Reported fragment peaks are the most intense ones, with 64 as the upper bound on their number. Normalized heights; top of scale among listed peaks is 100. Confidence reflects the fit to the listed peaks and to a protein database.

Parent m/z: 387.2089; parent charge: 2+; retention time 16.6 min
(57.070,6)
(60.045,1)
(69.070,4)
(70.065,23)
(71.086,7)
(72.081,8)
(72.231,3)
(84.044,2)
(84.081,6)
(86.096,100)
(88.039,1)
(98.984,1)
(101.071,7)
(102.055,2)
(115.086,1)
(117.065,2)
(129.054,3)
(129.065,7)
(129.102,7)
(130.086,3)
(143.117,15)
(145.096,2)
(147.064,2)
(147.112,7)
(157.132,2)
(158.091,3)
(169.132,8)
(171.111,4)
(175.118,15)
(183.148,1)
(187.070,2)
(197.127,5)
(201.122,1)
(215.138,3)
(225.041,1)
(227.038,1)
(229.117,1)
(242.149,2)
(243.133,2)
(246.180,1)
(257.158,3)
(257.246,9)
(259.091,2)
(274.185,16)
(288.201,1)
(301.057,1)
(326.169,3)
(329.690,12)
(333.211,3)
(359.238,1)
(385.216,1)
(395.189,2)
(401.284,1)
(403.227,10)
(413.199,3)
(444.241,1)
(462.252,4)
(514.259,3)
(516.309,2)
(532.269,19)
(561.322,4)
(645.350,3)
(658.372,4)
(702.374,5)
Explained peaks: 72.081 [imm V], 84.044 [imm E-H2O], 86.096 [imm L/I], 101.071 [a2], 102.055 [imm E], 129.065 [b2], 143.117 [int. GL-CO], 158.091 [y1-NH3], 171.111 [int. GL], 175.118 [y1], 201.122 [int. EV-CO], 215.138 [int. LE-CO], 229.117 [int. EV], 242.149 [b3], 243.133 [int. LE], 257.158 [y2-NH3], 259.091 [int. EE], 274.185 [y2], 385.216 [y3-H2O], 403.227 [y3], 514.259 [y4-H2O], 532.269 [y4], 645.350 [y5], 702.374 [y6]
Best candidate: AGLEEVR - very high, 99%
Modified residues: none
Molecular formula: C32H56N10O12
Error: -6.0 ppm
Bond coverage: 6 of 6
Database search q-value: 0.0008
Residues whose order the peaks leave open: none

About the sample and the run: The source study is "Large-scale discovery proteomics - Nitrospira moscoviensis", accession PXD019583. The sample under study is from Nitrospira moscoviensis. The sample: run type: fraction series; strain: M-1; genome: NZ_CP011801.1; material: cells; medium: NOB mineral salts medium with nitrite; setting: membrane bioreactor, steady state; extract: soluble protein fraction, high pH reversed-phase fractionated; fraction: high pH fraction 1. Protease: trypsin. The experiment used Q Exactive as its mass spectrometer.